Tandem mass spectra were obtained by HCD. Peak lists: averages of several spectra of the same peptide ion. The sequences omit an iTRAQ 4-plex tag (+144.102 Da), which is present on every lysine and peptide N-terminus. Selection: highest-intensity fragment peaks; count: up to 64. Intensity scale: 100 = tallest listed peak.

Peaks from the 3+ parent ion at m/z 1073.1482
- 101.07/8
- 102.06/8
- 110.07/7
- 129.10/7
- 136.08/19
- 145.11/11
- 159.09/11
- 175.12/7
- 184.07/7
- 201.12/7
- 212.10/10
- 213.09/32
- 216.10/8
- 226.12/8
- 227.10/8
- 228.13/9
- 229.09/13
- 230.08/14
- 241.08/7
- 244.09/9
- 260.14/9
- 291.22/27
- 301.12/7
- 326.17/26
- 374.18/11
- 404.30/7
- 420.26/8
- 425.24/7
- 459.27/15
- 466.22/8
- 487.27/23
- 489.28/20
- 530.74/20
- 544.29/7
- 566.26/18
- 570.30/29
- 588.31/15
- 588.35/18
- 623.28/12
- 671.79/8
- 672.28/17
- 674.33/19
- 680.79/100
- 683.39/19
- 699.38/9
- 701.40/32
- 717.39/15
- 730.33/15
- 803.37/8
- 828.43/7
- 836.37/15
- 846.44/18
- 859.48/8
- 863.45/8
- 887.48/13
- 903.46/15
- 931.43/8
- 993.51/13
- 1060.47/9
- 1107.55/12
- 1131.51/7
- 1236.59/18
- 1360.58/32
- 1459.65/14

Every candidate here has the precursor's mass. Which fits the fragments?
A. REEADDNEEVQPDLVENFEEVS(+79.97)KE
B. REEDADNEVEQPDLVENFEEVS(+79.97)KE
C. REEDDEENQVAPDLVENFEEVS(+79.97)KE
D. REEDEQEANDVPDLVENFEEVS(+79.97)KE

D
Matched fragment ions of the b and y series: 4 for A, 5 for B, 5 for C and 15 for D.

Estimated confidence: 0.99
Fragment annotation: 420.26 -> y2; 674.33 -> b4; 803.37 -> b5; 931.43 -> b6; 466.22 -> b6++; 1060.47 -> b7; 530.74 -> b7++; 1131.51 -> b8; 566.26 -> b8++; 623.28 -> b9++; 1360.58 -> b10; 680.79 -> b10++; 1459.65 -> b11; 730.33 -> b11++; 836.37 -> b13++; 489.28 -> y3-H3PO4; 588.35 -> y4-H3PO4; 717.39 -> y5-H3PO4; 846.44 -> y6-H3PO4; 993.51 -> y7-H3PO4; 1107.55 -> y8-H3PO4; 1236.59 -> y9-H3PO4; 671.79 -> b10-H2O++; 672.28 -> b10-NH3++; 213.09 -> internal-PD; 216.10 -> internal-EN-CO; 230.08 -> internal-ND; 244.09 -> internal-EN; 301.12 -> internal-AND; 326.17 -> internal-PDL; 425.24 -> internal-VPDL; 101.07 -> imm. Q; 102.06 -> imm. E; 145.11 -> whole tag